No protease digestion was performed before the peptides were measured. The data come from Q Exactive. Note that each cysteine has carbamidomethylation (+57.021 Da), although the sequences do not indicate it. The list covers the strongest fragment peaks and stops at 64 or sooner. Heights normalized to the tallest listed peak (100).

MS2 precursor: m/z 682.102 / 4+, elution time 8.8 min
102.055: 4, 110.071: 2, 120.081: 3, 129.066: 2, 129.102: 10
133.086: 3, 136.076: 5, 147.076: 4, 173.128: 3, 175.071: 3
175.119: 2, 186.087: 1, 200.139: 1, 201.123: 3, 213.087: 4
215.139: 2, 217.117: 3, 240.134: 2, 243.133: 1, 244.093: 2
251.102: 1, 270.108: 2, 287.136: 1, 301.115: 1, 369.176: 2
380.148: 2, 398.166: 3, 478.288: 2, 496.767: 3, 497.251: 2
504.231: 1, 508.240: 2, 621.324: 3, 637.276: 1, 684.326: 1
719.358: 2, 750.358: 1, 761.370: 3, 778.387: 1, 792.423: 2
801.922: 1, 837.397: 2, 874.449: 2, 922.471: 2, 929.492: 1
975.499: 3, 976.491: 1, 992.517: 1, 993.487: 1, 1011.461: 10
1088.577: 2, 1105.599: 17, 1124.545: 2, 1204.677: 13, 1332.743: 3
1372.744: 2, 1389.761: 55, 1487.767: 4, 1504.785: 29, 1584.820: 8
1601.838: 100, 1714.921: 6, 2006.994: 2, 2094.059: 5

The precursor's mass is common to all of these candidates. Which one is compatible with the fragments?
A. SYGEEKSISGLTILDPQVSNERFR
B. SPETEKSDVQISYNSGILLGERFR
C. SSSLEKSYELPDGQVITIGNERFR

Option C. Matching b and y ions: 4 for A, 3 for B and 18 for C.

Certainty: secure, 99%
Explained peaks: 102.055 is immonium E; 120.081 is immonium F; 136.076 is immonium Y; 147.076 is a2; 173.128 is internal SL-CO; 175.071 is b2; 175.119 is y1; 186.087 is internal GQ; 201.123 is internal SL; 213.087 is internal PD; 215.139 is internal IT; 243.133 is internal LE; 244.093 is b3-H2O; 251.102 is internal SY; 270.108 is internal PDG; 301.115 is internal DGQ; 380.148 is internal SYE; 398.166 is internal PDGQ; 478.288 is y3; 496.767 is y8 2+; 504.231 is b5; 508.240 is internal EKSY; 719.358 is b7; 778.387 is y6; 792.423 is y14-H2O 2+; 874.449 is y7-NH3; 975.499 is y8-NH3; 992.517 is y8; 1011.461 is b9; 1088.577 is y9-NH3; 1105.599 is y9; 1124.545 is b10; 1204.677 is y10; 1332.743 is y11; 1372.744 is y12-NH3; 1389.761 is y12; 1487.767 is y13-NH3; 1504.785 is y13; 1584.820 is y14-NH3; 1601.838 is y14; 1714.921 is y15; 2094.059 is y18